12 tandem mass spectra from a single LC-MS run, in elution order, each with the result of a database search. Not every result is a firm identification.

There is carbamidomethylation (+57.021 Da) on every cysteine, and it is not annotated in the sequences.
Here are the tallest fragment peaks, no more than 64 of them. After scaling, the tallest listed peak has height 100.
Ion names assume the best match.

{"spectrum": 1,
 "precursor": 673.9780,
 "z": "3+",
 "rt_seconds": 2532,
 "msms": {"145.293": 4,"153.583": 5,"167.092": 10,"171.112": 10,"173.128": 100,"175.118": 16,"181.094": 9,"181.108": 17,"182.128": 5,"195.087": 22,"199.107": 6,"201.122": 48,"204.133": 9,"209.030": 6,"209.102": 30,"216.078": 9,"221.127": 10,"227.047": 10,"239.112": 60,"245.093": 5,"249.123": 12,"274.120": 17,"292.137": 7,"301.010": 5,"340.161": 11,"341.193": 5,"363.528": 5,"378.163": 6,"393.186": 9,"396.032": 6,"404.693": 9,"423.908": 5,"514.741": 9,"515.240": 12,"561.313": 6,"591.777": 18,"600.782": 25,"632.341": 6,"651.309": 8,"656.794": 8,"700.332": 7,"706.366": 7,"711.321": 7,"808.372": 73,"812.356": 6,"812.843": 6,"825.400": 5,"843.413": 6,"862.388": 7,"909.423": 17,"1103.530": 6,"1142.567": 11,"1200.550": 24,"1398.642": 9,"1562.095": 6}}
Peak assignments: 175.12 = y1, 711.32 = y6, 808.37 = y7, 404.69 = y7++, 909.42 = y8, 1200.55 = y11, 600.78 = y11++, 651.31 = y12++, 1398.64 = y13, 201.12 = b2, 514.74 = y9-H2O++, 591.78 = y11-H2O++, 173.13 = a2, 167.09 = int. GH-CO, 171.11 = int. PT-CO, 181.09 = int. PT-H2O, 195.09 = int. GH, 199.11 = int. PT, 239.11 = int. HT, 245.09 = int. M[Oxidation]P, 274.12 = int. LC, 292.14 = int. PGH, 393.19 = int. TPGH, 515.24 = y9-H2O++ M+1
Top hit: TVLCM[Oxidation]PTPGHTPGGVCYR as its M+1 isotope, fairly high
Mods: oxidation on M5; Explained intensity: 68%; Backbone bonds with an ion: 8 of 17; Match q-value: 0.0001; Measured neutral mass: 2018.912 Da (M+1 peak)

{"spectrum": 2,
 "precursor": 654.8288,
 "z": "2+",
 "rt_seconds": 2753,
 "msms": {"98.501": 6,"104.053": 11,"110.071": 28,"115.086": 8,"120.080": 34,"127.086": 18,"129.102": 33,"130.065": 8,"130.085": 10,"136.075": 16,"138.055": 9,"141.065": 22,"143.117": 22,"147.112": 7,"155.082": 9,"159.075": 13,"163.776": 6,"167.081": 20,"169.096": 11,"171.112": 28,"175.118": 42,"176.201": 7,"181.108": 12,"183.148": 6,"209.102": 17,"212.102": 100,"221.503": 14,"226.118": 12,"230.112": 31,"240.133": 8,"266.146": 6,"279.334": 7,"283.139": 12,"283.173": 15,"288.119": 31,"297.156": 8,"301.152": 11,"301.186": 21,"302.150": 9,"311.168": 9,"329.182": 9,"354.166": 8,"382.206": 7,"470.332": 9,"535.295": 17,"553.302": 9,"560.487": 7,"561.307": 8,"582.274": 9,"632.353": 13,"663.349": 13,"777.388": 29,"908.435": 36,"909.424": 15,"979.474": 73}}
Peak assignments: 175.12 = y1, 535.30 = y4, 663.35 = y5, 777.39 = y6, 908.44 = y7, 979.47 = y8, 159.08 = b2, 230.11 = b3, 329.18 = b4, 141.07 = b2-H2O, 212.10 = b3-H2O, 311.17 = b4-H2O, 382.21 = b5-H2O, 301.19 = a4, 143.12 = int. AV-CO, 171.11 = int. AV, 302.15 = int. VAM, 104.05 = imm. M, 120.08 = imm. F
Top hit: GTAVAMNQFNVR as its M+1 isotope, high
Mods: none; Explained intensity: 55%; Backbone bonds with an ion: 8 of 11; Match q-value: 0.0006; Measured neutral mass: 1307.643 Da (M+1 peak)

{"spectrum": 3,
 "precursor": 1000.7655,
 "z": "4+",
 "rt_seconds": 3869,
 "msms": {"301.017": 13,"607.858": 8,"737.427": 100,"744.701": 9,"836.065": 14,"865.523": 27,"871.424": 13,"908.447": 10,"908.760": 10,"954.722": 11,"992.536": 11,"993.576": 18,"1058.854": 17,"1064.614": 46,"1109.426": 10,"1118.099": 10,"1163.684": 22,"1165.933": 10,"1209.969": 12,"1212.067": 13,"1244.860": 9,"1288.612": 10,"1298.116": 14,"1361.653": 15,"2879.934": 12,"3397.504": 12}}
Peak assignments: 737.43 = y7, 865.52 = y8, 993.58 = y9, 1064.61 = y10, 1163.68 = y11, 1361.65 = b26++, 1288.61 = b25-H2O++
Top hit: LASTLQVLHYDEGAHEGGHGSVYTAQLVAQKPARPSPL as its M+2 isotope, low; alternatively LASTLQVLHYDEGAHEGGHGSVYTAQ[Deamidated]LVAQKPARPSPL as its M+1 isotope, very low
A deamidated peptide is hard to tell from a heavier isotope of the unmodified one.
Measured neutral mass: 3999.033 Da (M+2 peak)

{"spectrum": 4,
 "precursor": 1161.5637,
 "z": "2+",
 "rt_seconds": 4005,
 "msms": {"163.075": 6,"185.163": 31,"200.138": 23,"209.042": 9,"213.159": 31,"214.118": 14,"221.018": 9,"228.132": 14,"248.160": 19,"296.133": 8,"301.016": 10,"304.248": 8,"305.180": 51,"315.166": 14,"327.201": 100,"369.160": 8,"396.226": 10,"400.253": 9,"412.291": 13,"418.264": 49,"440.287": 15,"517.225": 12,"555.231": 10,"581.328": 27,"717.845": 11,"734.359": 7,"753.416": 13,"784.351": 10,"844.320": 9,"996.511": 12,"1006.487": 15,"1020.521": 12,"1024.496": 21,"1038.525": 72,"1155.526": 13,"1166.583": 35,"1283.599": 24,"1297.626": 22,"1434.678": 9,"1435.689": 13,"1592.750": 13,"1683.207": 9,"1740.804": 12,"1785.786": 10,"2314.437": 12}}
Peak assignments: 248.16 = y2, 305.18 = y3, 418.26 = y4, 581.33 = y5, 753.42 = y7, 1038.53 = y10, 1166.58 = y12, 1297.63 = y13, 1434.68 = y14, 717.85 = y14++, 1592.75 = y16, 213.16 = b2, 327.20 = b3, 440.29 = b4, 1024.50 = b10, 1283.60 = b13, 1740.80 = b18, 400.25 = y4-H2O, 1020.52 = y10-H2O, 1006.49 = b10-H2O, 185.16 = a2, 412.29 = a4, 996.51 = a10, 200.14 = int. NI-CO, 214.12 = int. VN, 228.13 = int. NI, 296.13 = int. GTH, 315.17 = int. NIS, 1435.69 = y14 M+1
Top hit: IVNISSDGTHMGAPGMTAYLGTK as its M+1 isotope, high
Mods: none; Explained intensity: 82%; Backbone bonds with an ion: 13 of 22; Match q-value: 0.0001; Measured neutral mass: 2321.113 Da (M+1 peak)

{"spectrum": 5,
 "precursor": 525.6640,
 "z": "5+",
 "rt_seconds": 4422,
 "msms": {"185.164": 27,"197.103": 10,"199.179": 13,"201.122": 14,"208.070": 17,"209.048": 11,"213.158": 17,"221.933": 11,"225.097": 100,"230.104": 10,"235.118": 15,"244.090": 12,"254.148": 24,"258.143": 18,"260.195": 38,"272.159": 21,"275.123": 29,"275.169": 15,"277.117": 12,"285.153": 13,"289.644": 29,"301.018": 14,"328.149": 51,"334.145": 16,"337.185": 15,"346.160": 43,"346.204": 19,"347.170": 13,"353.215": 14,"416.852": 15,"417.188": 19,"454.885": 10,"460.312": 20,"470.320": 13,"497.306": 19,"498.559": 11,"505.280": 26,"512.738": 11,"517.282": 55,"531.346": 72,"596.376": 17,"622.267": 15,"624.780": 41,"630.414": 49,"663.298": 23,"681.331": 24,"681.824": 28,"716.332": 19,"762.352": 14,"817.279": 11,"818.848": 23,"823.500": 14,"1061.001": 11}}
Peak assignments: 260.20 = y2, 460.31 = y4, 531.35 = y5, 630.41 = y6, 225.10 = b2, 230.10 = b4++, 622.27 = b5, 624.78 = b11++, 416.85 = b11+++, 818.85 = b14++, 197.10 = a2, 254.15 = int. ASL-H2O, 258.14 = int. VAS, 272.16 = int. ASL, 417.19 = b11+++ M+1
Top hit: SHPHYVFAHGDICDQNLVASLLK as its M+3 isotope, fairly high
Mods: only the fixed ones; Explained intensity: 39%; Backbone bonds with an ion: 9 of 22; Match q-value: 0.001; Measured neutral mass: 2623.284 Da (M+3 peak)

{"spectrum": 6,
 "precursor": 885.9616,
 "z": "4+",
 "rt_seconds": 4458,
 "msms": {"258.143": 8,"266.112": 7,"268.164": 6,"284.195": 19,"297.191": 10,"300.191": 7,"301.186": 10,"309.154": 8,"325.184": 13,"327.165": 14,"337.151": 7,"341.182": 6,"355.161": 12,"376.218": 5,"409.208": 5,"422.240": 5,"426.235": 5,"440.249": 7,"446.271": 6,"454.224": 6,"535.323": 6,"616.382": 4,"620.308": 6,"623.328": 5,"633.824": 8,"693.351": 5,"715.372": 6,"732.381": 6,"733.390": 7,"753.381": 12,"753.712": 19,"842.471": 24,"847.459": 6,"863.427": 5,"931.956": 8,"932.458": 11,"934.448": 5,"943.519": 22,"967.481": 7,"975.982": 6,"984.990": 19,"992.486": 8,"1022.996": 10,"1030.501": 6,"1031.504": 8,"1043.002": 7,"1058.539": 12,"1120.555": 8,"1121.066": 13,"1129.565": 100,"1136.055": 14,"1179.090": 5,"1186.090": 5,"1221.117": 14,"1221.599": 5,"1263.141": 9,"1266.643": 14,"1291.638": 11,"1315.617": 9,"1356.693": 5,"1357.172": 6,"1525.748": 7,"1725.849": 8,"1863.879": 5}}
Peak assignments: 446.27 = y4, 616.38 = y6, 842.47 = y8, 943.52 = y9, 1058.54 = y10, 1129.57 = y11, 1266.64 = y12, 633.82 = y12++, 1525.75 = y14, 1725.85 = y16, 863.43 = y16++, 931.96 = y17++, 967.48 = y18++, 1031.50 = y19++, 753.38 = y21+++, 1179.09 = y22++, 1263.14 = y24++, 1291.64 = y25++, 1023.00 = y19-NH3++, 1120.56 = y21-H2O++, 1121.07 = y21-NH3++, 258.14 = int. SVA, 268.16 = int. PAV, 300.19 = int. VSL, 325.18 = int. PVQ, 355.16 = int. EGPA, 620.31 = int. PVQAHS, 753.71 = y21+++ M+1, 932.46 = y17++ M+1
Top hit: LLTGSVASVEGPAVPVQAHSLCVHADTPEAVSLAR as its M+2 isotope, fairly high
Mods: only the fixed ones; Explained intensity: 59%; Backbone bonds with an ion: 16 of 34; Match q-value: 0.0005; Measured neutral mass: 3539.817 Da (M+2 peak)

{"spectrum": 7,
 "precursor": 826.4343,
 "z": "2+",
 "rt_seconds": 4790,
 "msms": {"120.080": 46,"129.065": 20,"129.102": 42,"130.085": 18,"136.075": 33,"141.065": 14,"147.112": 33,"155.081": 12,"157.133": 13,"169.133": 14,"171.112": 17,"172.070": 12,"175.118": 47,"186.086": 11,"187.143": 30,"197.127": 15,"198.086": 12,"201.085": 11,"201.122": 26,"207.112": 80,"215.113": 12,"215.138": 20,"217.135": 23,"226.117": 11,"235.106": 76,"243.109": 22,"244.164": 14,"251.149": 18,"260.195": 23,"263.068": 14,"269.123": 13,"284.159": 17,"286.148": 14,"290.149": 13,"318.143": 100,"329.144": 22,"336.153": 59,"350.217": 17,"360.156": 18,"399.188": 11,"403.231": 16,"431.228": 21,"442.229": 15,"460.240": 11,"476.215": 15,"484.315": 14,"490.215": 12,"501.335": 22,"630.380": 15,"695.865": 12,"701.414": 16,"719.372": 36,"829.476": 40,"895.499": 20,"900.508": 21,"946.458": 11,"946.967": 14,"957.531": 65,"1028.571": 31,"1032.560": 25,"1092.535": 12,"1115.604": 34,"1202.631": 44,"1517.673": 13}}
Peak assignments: 147.11 = y1, 260.20 = y2, 501.34 = y4, 630.38 = y5, 701.41 = y6, 829.48 = y8, 900.51 = y9, 957.53 = y10, 1028.57 = y11, 1115.60 = y12, 1202.63 = y13, 235.11 = b2, 336.15 = b3, 129.10 = y1-H2O, 130.09 = y1-NH3, 484.32 = y4-NH3, 318.14 = b3-H2O, 431.23 = b4-H2O, 207.11 = a2, 129.07 = int. AG, 186.09 = int. GAG, 187.14 = int. TL-CO, 197.13 = int. TL-H2O, 201.09 = int. AE, 201.12 = int. LS, 215.14 = int. TL, 329.14 = int. AEQ, 442.23 = int. AEQL, 120.08 = imm. F
Top hit: SFTLSSAGAGAAEQLLK as its M+1 isotope, high
Mods: none; Explained intensity: 62%; Backbone bonds with an ion: 13 of 16; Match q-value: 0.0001; Measured neutral mass: 1650.854 Da (M+1 peak)

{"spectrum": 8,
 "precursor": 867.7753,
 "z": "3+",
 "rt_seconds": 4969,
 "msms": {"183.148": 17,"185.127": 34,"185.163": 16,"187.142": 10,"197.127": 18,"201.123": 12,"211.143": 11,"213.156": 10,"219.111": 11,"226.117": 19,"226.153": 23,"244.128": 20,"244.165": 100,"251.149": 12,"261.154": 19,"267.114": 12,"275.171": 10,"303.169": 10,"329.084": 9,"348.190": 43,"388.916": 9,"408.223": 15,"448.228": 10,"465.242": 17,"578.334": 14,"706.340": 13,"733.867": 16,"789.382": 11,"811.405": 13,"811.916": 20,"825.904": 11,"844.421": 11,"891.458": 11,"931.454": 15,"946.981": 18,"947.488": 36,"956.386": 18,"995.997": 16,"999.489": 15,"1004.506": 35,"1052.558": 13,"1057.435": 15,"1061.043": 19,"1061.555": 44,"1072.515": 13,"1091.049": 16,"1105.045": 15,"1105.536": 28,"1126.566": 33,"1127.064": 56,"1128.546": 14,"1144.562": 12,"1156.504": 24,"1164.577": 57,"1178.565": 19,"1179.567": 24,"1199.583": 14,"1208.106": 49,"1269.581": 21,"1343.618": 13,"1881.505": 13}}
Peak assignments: 244.17 = y2, 733.87 = y12++, 946.98 = y16++, 1004.51 = y17++, 1061.04 = y18++, 1126.57 = y19++, 1208.11 = y20++, 185.13 = b2, 348.19 = b3, 891.46 = b8, 1105.05 = b19++, 1178.57 = b20++, 226.15 = y2-H2O, 1164.58 = y10-NH3, 789.38 = y13-H2O++, 996.00 = y17-NH3++, 1199.58 = y20-NH3++, 947.49 = y16++ M+1, 1127.06 = y19++ M+1
Top hit: ALYMLDLAIEREPTRGESYFPK as its M+2 isotope, fairly high
Mods: none; Explained intensity: 48%; Backbone bonds with an ion: 9 of 21; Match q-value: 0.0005; Measured neutral mass: 2600.304 Da (M+2 peak)

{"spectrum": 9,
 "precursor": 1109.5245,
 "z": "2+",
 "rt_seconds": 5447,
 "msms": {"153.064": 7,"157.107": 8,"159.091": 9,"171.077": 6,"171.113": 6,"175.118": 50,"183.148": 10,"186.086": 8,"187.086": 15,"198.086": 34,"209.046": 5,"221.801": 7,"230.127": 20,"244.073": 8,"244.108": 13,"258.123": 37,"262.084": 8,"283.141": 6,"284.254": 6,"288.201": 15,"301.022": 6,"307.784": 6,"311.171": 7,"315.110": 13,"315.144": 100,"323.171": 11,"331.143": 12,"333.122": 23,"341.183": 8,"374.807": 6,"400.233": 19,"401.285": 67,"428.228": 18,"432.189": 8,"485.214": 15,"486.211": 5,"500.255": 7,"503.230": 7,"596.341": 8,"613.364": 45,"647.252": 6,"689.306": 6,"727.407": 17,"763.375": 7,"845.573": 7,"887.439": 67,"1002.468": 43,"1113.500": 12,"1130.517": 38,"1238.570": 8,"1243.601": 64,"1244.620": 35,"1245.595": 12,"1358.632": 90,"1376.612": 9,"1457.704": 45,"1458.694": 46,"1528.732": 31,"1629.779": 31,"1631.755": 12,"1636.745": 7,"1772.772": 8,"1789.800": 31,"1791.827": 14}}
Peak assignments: 175.12 = y1, 288.20 = y2, 401.29 = y3, 613.36 = y5, 727.41 = y6, 887.44 = y7, 1002.47 = y8, 1130.52 = y9, 1243.60 = y10, 1358.63 = y11, 1457.70 = y12, 1528.73 = y13, 1629.78 = y14, 1789.80 = y15, 258.12 = b2, 315.14 = b3, 428.23 = b4, 689.31 = b6, 157.11 = y1-H2O, 596.34 = y5-NH3, 1113.50 = y9-NH3, 1772.77 = y15-NH3, 230.13 = a2, 400.23 = a4, 171.11 = int. GL, 244.07 = int. CT-H2O, 244.11 = int. WG, 262.08 = int. CT, 315.11 = int. CTA-H2O, 331.14 = int. GLC, 333.12 = int. CTA, 432.19 = int. GLCT, 159.09 = imm. W
Top hit: AWGLCTAVDLQDCNPDLIR as its M+1 isotope, high
Mods: only the fixed ones; Explained intensity: 74%; Backbone bonds with an ion: 16 of 18; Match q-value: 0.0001; Measured neutral mass: 2217.034 Da (M+1 peak)

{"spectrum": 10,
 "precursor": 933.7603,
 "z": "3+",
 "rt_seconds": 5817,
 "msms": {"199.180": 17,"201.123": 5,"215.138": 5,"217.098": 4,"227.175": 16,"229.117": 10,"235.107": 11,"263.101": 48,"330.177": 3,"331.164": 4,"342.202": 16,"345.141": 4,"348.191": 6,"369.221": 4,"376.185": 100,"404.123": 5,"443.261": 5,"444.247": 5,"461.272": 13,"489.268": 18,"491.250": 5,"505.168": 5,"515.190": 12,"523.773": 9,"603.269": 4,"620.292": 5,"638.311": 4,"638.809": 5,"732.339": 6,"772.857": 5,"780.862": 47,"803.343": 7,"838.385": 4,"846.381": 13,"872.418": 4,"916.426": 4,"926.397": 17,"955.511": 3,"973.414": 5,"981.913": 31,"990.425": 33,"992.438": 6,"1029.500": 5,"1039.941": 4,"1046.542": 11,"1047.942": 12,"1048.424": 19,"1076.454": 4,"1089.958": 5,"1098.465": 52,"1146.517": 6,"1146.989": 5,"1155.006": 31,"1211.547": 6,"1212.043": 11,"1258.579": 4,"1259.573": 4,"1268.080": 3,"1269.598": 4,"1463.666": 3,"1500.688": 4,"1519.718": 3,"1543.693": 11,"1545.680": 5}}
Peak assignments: 491.25 = y3, 620.29 = y4, 1046.54 = y8, 523.77 = y8++, 638.31 = y11++, 1463.67 = y13, 732.34 = y13++, 780.86 = y14++, 846.38 = y15++, 926.40 = y16++, 990.43 = y17++, 1047.94 = y18++, 1098.47 = y19++, 1155.01 = y20++, 1211.55 = y21++, 1268.08 = y22++, 263.10 = b2, 376.19 = b3, 489.27 = b4, 603.27 = y4-NH3, 803.34 = y6-NH3, 916.43 = y7-NH3, 1029.50 = y8-NH3, 1258.58 = y11-NH3, 1543.69 = y14-NH3, 981.91 = y17-NH3++, 1089.96 = y19-NH3++, 1259.57 = y22-NH3++, 235.11 = a2, 348.19 = a3, 461.27 = a4, 199.18 = int. LL-CO, 201.12 = int. DL-CO, 215.14 = int. IT, 227.18 = int. LL, 229.12 = int. DL, 342.20 = int. DLL, 345.14 = int. TDQ, 404.12 = int. DQC, 505.17 = int. TDQC, 515.19 = int. PGMGGD, 638.81 = y11++ M+1, 1212.04 = y21++ M+1
Top hit: FDLLITDQCMPGMGGDLLAEECRR as its M+2 isotope, high
Mods: only the fixed ones; Explained intensity: 86%; Backbone bonds with an ion: 14 of 23; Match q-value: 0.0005; Measured neutral mass: 2798.259 Da (M+2 peak)

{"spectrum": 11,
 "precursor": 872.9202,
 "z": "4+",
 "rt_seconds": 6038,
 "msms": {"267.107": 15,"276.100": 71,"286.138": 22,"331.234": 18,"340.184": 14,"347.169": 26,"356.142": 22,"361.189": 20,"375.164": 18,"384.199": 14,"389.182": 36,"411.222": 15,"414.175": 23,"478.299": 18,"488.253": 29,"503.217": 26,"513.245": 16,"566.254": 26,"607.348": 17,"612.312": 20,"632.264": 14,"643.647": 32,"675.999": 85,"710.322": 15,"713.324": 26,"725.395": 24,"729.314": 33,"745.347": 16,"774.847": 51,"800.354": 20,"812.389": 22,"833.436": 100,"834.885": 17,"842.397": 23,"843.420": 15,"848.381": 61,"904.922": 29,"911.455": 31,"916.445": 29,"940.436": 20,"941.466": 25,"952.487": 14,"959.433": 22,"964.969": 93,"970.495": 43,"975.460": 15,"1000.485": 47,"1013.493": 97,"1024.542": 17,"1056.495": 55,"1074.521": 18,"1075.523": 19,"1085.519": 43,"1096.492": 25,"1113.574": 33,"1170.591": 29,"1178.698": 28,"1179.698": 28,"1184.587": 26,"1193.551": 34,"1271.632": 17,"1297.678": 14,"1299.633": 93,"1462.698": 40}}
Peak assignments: 331.23 = y3, 478.30 = y4, 607.35 = y5, 833.44 = y7, 970.50 = y8, 1085.52 = y9, 1184.59 = y10, 1297.68 = y11, 916.45 = y16++, 964.97 = y17++, 643.65 = y17+++, 1013.49 = y18++, 676.00 = y18+++, 276.10 = b3, 389.18 = b4, 488.25 = b5, 1000.49 = b9, 1113.57 = b10, 1170.59 = b11, 1299.63 = b12, 1462.70 = b13, 952.49 = y8-H2O, 361.19 = a4, 1271.63 = a12, 267.11 = int. HE, 356.14 = int. PEE, 375.16 = int. PGGY, 384.20 = int. VFH, 414.18 = int. FHE, 513.25 = int. VFHE, 632.26 = int. PGGYQE
Top hit: SGMIVVFHELGEYPPGGYQELVDHPEEFLAK as its M+1 isotope, high
Mods: none; Explained intensity: 58%; Backbone bonds with an ion: 18 of 30; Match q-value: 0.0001; Measured neutral mass: 3487.652 Da (M+1 peak)

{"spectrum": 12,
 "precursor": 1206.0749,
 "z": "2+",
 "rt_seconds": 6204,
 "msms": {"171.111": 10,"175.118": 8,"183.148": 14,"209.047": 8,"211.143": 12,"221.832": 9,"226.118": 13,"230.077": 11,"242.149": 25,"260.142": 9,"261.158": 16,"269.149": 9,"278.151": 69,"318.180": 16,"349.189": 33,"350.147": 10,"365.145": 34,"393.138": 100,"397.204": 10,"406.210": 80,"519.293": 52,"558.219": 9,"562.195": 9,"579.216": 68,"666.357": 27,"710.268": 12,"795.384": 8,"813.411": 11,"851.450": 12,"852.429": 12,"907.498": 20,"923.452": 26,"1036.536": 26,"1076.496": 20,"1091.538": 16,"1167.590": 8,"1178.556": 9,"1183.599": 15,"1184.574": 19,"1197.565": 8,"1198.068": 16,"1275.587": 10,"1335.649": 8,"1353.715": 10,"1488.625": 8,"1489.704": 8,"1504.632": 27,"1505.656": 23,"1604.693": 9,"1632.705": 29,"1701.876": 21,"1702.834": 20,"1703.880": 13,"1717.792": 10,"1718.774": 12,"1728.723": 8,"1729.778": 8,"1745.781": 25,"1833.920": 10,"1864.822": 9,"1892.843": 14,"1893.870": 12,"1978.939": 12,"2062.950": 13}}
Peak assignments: 278.15 = y2, 349.19 = y3, 406.21 = y4, 519.29 = y5, 666.36 = y6, 907.50 = y9, 1335.65 = y13, 1701.88 = y16, 851.45 = y16++, 1091.54 = y19++, 230.08 = b2, 393.14 = b3, 579.22 = b4, 710.27 = b5, 1076.50 = b8, 1504.63 = b12, 1632.71 = b14, 1745.78 = b15, 1892.84 = b16, 2062.95 = b18, 260.14 = y2-H2O, 365.15 = a3, 1717.79 = a15, 1197.57 = precursor-NH3++, 171.11 = int. LG, 183.15 = int. PL-CO, 211.14 = int. PL, 242.15 = int. GAL, 261.16 = int. LF, 318.18 = int. FLG, 350.15 = int. YW, 1198.07 = precursor-NH3++ M+1
Top hit: [Carbamyl]-ADYWMPLRPESDGALFLGAMK, fairly high
Mods: carbamylation on the N-terminus; Explained intensity: 69%; Backbone bonds with an ion: 12 of 20; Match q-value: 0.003; Measured neutral mass: 2410.135 Da

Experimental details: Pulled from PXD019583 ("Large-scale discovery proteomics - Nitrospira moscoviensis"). The biological source of the sample is Nitrospira moscoviensis. Conditions of this sample: run type: fraction series; strain: M-1; genome: NZ_CP011801.1; material: cells; medium: NOB mineral salts medium with nitrite; setting: membrane bioreactor, steady state; extract: soluble protein fraction, high pH reversed-phase fractionated; fraction: high pH fraction 6. Protease for the digest: trypsin. Instrument | Q Exactive.